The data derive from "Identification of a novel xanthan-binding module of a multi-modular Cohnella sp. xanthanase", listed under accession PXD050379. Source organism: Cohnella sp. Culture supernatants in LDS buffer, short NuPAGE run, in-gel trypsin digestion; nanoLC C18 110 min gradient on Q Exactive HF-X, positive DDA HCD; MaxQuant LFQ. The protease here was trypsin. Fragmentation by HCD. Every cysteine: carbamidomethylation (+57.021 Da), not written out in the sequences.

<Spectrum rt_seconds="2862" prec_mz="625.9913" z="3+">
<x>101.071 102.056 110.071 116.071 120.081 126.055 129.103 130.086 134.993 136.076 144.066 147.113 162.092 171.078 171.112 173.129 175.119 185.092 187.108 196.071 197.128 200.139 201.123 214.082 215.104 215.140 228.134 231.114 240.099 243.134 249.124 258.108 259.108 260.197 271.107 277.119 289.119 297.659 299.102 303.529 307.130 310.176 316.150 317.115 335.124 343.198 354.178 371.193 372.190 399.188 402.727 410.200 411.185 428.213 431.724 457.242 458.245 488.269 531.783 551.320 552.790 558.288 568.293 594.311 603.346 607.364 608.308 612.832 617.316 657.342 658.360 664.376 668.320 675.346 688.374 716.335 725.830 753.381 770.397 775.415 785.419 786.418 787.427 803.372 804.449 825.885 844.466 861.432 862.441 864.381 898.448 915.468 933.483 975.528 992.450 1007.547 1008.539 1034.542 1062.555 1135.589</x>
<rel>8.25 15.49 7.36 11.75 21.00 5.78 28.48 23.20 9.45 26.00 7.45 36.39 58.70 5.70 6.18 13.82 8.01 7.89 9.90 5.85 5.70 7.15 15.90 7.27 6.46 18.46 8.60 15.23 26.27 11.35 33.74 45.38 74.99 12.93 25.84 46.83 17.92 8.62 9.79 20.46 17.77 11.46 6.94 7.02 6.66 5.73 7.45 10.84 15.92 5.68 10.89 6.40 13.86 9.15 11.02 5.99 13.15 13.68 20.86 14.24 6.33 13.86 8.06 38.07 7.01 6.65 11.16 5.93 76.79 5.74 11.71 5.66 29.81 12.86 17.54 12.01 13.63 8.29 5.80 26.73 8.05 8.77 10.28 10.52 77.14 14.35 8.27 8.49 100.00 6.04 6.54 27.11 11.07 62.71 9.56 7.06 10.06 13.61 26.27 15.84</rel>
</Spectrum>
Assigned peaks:
175.119 → y1
594.311 → y5
297.659 → y5++
804.449 → y7
402.727 → y7++
933.483 → y8
1034.542 → y9
1135.589 → y10
568.293 → y10++
675.346 → y12++
753.381 → y14++
144.066 → b1
258.108 → b2
371.193 → b3
428.213 → b4
787.427 → y7-NH3
915.468 → y8-H2O
458.245 → y8-H2O++
240.099 → b2-H2O
410.200 → b4-H2O
411.185 → b4-NH3
116.071 → a1
343.198 → a3
316.150 → internal DVT
102.056 → imm. E
110.071 → imm. H
Likeliest peptide: (+42.01)-TNLGVDVTTEPLPHANR (prob. 85%); alternatively none of these (prob. 15%)
PTMs: acetylation on the N-terminus | Chemical formula: C80H130N24O28 | Precursor mass error: +1.8 ppm | Measured neutral mass: 1874.952 Da | Residues whose order the peaks leave open: D6-V7, P11-L12, P13-N16